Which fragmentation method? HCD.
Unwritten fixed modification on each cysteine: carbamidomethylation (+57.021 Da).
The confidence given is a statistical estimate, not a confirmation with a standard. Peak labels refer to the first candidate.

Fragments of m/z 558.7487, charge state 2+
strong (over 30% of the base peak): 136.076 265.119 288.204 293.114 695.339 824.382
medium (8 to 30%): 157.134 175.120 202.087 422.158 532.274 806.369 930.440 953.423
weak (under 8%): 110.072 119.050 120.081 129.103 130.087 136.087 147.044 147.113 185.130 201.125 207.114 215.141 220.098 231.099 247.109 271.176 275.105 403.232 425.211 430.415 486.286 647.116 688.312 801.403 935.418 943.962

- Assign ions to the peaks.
  m/z 175.12: y1 +R
m/z 288.20: y2 +I
m/z 403.23: y3 +D
m/z 532.27: y4 +E
m/z 695.34: y5 +Y
m/z 824.38: y6 +E
m/z 953.42: y7 +E
m/z 293.11: b2 +YE
m/z 422.16: b3 +E
m/z 271.18: y2-NH3
m/z 806.37: y6-H2O
m/z 935.42: y7-H2O
m/z 275.11: b2-H2O
m/z 265.12: a2
m/z 136.08: imm Y

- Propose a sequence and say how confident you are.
  YEEYEDIR - 0.99